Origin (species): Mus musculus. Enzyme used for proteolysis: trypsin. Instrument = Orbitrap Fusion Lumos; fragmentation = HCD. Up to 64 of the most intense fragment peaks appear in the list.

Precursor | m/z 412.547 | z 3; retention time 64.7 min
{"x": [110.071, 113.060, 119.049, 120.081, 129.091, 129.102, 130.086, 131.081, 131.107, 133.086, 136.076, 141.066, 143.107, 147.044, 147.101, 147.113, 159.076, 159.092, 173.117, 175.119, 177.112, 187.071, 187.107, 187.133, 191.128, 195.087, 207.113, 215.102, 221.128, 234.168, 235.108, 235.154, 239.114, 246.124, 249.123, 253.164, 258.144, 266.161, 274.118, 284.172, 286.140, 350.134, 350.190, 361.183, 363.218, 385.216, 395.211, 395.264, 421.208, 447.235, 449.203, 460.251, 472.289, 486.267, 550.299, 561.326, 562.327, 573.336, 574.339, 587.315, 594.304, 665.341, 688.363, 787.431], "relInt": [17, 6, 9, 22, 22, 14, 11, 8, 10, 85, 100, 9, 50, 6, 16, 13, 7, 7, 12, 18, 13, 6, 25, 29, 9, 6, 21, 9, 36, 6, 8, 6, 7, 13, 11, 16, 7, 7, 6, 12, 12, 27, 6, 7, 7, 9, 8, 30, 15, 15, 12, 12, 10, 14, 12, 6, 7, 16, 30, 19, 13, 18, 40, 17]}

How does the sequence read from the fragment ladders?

The precursor sits at m/z 412.547 with charge 3+, so the neutral mass is 1234.619 Da.

y series from the C-terminal end, starting value H2O + H+ (19.018):
y1 147.113: +128.095 = K
y2 284.172: +137.059 = H
y3 385.216: +101.044 = T
y4 486.267: +101.051 = T
y5 587.315: +101.048 = T
y6 688.363: +101.048 = T
y7 787.431: +99.068 = V
Final y -> MH+: 448.20 = a gap (residues unknown)

b series, read from the N-terminus, starting from a proton (1.007):
b2 235.108: +234.101 = a gap consistent with A + Y, or F + S, or H + P
b3 350.134: +115.026 = D
b4 449.203: +99.069 = V

Putting the steps together: <234.101>DVVTTTTHK. This is not a full sequence.

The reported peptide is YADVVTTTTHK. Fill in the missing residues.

YA accounts for the 234.101 gap (calc. 234.100).
Its calculated mass is 1234.619 Da, and the precursor gives 1234.619.

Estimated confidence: near certain
Assigned peaks: immonium H at 110.071 | y(1)-H2O+ at 129.102 | y(1)-NH3+ at 130.086 | immonium Y at 136.076 | y(1)+ at 147.113 | a(2)+ at 207.113 | b(2)+ at 235.108 | y(2)-H2O+ at 266.161 | y(2)+ at 284.172 | internal ADV at 286.140 | b(3)+ at 350.134 | y(3)+ at 385.216 | a(4)+ at 421.208 | b(4)+ at 449.203 | y(4)+ at 486.267 | y(5)+ at 587.315 | y(6)+ at 688.363 | y(7)+ at 787.431